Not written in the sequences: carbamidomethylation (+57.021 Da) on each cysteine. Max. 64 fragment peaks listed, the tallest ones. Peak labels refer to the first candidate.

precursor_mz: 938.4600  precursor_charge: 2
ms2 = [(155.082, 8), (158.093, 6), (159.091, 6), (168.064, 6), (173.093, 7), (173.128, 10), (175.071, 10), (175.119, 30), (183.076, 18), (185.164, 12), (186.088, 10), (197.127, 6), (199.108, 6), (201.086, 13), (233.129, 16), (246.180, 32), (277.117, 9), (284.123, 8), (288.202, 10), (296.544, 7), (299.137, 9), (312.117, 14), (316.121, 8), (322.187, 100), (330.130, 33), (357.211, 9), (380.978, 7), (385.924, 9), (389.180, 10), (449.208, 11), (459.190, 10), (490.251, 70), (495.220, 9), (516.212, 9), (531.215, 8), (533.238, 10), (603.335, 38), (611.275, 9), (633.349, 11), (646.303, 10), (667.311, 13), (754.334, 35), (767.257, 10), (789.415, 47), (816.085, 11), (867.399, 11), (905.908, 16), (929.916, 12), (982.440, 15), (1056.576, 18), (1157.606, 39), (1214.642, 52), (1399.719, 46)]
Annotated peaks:
* 155.082 = int. GP
* 158.093 = int. GQ-CO
* 159.091 = Imm-W
* 173.093 = a2
* 183.076 = b2-H2O
* 186.088 = int. GQ
* 201.086 = b2
* 246.180 = y2
* 277.117 = int. EF
* 312.117 = b3-H2O
* 330.130 = b3
* 357.211 = y3-H2O
* 459.190 = b4-H2O
* 490.251 = y4
* 516.212 = b5-H2O
* 603.335 = y5
* 789.415 = y6
* 1056.576 = y9
* 1157.606 = y10
* 1214.642 = y11
* 1399.719 = y13
Ranked matches:
  EAEFGQGTGPIWLN[Deamidated]EVK, near certain
Chemical formula: C85H126N20O28 | Mass error: +0.2 ppm | Share of listed intensity explained: 52% | Protein: Scavenger receptor cysteine-rich type 1 protein M130 (CD163, Q86VB7) | Protein positions: 981-997 | Stretches of unproven order: E1-A2, G5-Q6, G9-I11, N14-E15, V16-K17

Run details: The specimen is from Homo sapiens. Supernatants were precipitated with trichloroacetic acid, reduced with DTT, alkylated with acrylamide and run on SDS-PAGE, then digested in-gel with trypsin. Peptides were separated by nano-UPLC on a C18 column and analysed by Q Exactive top-10 HCD; quantification used spectral counts. Sample details: material: monocyte culture supernatant (secretome); method: SDS-PAGE in-gel digest, nanoLC-MS/MS Q Exactive HCD, label-free. Peptides were generated by digestion with trypsin. Spectra were acquired by HCD fragmentation.